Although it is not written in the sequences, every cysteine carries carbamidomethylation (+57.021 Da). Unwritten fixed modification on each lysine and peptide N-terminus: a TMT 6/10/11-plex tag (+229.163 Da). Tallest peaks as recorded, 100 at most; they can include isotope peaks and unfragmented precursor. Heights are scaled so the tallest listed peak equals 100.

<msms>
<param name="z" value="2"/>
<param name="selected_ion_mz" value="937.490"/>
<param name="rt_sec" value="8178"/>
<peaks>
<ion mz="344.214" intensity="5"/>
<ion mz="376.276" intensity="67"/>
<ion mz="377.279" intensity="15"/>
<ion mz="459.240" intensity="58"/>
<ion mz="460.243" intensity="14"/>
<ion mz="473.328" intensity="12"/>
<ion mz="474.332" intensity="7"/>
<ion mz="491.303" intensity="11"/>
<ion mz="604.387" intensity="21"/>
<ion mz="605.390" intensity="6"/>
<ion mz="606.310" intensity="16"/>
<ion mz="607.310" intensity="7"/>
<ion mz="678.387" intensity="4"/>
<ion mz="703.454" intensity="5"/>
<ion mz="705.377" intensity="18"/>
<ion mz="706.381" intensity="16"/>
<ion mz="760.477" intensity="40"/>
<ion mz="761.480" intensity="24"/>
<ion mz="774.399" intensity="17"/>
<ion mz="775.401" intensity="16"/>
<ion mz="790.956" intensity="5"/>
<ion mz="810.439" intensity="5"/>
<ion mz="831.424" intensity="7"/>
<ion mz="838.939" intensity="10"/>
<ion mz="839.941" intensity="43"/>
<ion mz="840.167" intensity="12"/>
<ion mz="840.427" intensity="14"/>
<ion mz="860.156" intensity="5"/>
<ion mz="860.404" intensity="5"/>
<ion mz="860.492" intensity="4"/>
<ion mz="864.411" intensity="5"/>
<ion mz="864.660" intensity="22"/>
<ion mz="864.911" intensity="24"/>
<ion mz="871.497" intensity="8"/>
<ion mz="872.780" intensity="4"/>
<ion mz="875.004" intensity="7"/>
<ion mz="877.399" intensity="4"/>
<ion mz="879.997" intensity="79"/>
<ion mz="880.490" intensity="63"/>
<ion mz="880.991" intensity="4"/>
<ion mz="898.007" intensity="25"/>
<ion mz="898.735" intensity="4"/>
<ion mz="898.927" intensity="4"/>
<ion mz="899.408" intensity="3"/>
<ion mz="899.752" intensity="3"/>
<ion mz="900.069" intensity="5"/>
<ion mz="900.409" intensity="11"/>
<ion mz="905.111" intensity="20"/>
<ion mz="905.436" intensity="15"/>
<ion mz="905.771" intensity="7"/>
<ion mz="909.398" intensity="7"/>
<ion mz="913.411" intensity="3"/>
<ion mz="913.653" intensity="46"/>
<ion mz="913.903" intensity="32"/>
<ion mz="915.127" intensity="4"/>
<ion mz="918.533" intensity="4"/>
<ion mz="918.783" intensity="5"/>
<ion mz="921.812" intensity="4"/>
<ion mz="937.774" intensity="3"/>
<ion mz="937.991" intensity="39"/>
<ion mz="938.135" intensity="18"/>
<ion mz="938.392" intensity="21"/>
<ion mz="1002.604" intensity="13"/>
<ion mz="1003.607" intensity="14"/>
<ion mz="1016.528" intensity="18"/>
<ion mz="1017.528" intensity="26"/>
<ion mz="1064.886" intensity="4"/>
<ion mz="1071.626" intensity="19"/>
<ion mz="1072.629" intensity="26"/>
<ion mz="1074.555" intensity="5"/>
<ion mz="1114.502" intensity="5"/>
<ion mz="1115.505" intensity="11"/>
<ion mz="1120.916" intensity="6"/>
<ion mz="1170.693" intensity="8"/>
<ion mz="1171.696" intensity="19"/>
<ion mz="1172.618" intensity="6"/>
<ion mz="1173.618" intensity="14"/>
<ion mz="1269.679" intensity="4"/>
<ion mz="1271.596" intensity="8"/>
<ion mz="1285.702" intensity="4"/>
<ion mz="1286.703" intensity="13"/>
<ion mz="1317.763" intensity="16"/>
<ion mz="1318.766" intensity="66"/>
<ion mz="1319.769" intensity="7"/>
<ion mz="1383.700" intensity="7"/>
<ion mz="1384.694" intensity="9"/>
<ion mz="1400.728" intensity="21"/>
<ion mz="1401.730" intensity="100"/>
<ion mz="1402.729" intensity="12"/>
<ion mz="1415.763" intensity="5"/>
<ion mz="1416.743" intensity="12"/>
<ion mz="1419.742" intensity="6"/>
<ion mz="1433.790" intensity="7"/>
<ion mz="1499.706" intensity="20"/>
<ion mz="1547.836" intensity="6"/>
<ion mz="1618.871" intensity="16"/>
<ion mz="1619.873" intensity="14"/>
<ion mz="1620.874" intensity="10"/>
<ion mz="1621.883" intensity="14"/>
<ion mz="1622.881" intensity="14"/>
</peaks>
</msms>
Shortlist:
- NDFVS(+79.97)LEGVLDK: 99%
Molecular formula: C75[13C]8H135N16[15N]2O28P
Explained intensity: 32%
Protein: Uncharacterized protein (PF3D7_0108300, Q8I259)
Peak labels: 344.214 (b1); 376.276 (y1); 377.279 (y1 M+1); 459.240 (b2); 460.243 (b2 M+1); 491.303 (y2); 604.387 (y3); 605.390 (y3 M+1); 606.310 (b3); 607.310 (b3 M+1); 703.454 (y4); 705.377 (b4); 706.381 (b4 M+1); 760.477 (y5); 761.480 (y5 M+1); 774.399 (b5-H3PO4); 775.401 (b5-H3PO4 M+1); 1002.604 (y7); 1003.607 (y7 M+1); 1016.528 (b7-H3PO4); 1071.626 (y8-H3PO4); 1072.629 (y8-H3PO4 M+1); 1114.502 (b7); 1170.693 (y9-H3PO4); 1172.618 (b9-H3PO4); 1285.702 (b10-H3PO4); 1317.763 (y10-H3PO4); 1400.728 (b11-H3PO4)

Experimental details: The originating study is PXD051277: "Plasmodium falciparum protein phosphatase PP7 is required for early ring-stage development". This sample is of Plasmodium falciparum 3D7 origin. Sample details: strain: 3D7 DiCre PP7-HA:loxP; material: schizonts (saponin-lysed parasite pellet); medium: RPMI 1640 with Albumax II in human erythrocytes; extract: SMOAC phosphopeptide enrichment, basic reversed-phase fractionation; tmt channels: vehicle (DMSO) vs rapamycin-induced PP7 disruption, 5 each; fraction: fraction 4. The protein sample was treated with trypsin for digestion. The fragmentation method was CID, and the measurements were made on Orbitrap Eclipse.